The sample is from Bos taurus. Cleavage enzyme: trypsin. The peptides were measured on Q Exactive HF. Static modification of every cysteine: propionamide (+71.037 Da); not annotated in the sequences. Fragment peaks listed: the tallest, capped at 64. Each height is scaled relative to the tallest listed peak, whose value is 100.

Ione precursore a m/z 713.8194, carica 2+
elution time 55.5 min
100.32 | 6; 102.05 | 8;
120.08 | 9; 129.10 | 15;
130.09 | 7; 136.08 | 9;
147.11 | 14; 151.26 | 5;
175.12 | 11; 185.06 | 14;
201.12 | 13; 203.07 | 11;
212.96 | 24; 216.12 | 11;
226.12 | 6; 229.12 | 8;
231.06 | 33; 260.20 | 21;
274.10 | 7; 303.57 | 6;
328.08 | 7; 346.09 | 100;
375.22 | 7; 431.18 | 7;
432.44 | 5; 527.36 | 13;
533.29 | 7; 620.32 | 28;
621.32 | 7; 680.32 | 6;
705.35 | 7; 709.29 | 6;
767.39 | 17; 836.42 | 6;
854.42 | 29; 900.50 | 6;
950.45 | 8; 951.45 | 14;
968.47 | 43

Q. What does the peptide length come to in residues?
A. 13 residues in total.

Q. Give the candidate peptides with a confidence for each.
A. DDDLNSFSSADLK
Certainty: 99%

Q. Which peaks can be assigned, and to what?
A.
- 120.08: immonium F
- 129.10: y1-H2O
- 130.09: y1-NH3
- 147.11: y1
- 201.12: internal DL-CO
- 203.07: a2
- 229.12: internal DL
- 231.06: b2
- 260.20: y2
- 274.10: internal SAD
- 328.08: b3-H2O
- 346.09: b3
- 375.22: y3
- 533.29: y5
- 620.32: y6
- 767.39: y7
- 836.42: y8-H2O
- 854.42: y8
- 950.45: y9-H2O
- 968.47: y9

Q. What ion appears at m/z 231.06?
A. For m/z 231.06, the assignment is b2: the first 2 residues (DD), charge 1+.

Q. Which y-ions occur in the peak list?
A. y1, y2, y3, y5, y6, y7, y8 and y9.

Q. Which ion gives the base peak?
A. m/z 346.09, ion b3, the first 3 residues (DDD), charge 1+.

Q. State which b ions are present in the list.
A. b2 and b3.